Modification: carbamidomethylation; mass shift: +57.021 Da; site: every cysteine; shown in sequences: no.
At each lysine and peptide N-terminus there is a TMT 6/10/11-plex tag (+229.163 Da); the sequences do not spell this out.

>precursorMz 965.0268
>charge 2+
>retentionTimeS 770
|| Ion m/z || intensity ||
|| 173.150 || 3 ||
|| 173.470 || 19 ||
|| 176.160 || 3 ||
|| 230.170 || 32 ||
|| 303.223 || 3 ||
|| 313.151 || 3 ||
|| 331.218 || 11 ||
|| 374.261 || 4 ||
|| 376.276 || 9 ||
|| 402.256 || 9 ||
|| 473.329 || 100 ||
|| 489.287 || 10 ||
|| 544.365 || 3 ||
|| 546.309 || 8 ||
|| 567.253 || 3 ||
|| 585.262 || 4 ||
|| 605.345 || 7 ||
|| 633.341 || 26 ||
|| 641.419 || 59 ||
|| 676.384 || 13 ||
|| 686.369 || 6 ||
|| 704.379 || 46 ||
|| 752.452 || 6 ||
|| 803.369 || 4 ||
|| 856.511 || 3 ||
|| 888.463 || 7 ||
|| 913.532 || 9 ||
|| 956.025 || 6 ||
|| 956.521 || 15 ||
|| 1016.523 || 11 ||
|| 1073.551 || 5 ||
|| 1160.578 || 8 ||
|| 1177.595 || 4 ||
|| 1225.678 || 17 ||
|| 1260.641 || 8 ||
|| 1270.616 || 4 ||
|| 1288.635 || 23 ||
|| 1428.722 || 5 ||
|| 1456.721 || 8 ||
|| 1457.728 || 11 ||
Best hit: TASGSAPSQGSQPAPK
How sure: secure, 99%
PTMs: only the fixed ones
Monoisotopic mass: 1928.0369 Da
Bonds covered: 14 of 15
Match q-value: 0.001
Protein: Uncharacterized protein (CTHT_0062390, G0SE46)
Protein's organism: Chaetomium thermophilum
Neutral mass: 1928.039 Da
Peak labels:
| m/z | ion |
|---|---|
| 376.276 | y1 |
| 473.329 | y2 |
| 544.365 | y3 |
| 641.419 | y4 |
| 856.511 | y6 |
| 913.532 | y7 |
| 1225.678 | y10 |
| 331.218 | b1 |
| 402.256 | b2 |
| 489.287 | b3 |
| 546.309 | b4 |
| 633.341 | b5 |
| 704.379 | b6 |
| 888.463 | b8 |
| 1016.523 | b9 |
| 1073.551 | b10 |
| 1160.578 | b11 |
| 1288.635 | b12 |
| 1456.721 | b14 |
| 752.452 | y5-NH3 |
| 686.369 | b6-H2O |
| 1270.616 | b12-H2O |
| 303.223 | a1 |
| 374.261 | a2 |
| 605.345 | a5 |
| 676.384 | a6 |
| 1260.641 | a12 |
| 1428.722 | a14 |
| 956.025 | p-H2O++ |
| 956.521 | p-NH3++ |
| 313.151 | int PSQ |
| 585.262 | int PSQGSQ |
| 230.170 | cleaved tag |
| 1457.728 | b14 isotope |

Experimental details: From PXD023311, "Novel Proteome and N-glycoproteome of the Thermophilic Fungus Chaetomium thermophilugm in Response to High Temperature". Biological source: Thermochaetoides thermophila. Conditions of this sample: strain: CGMCC 3.17990; material: mycelium; medium: CCM medium; time: 3 days growth; temperature: 30, 50 and 55 °C mixed in one TMT set; fraction: 4. The protease here was trypsin. Spectra were acquired by HCD fragmentation; the instrument was Q Exactive Plus.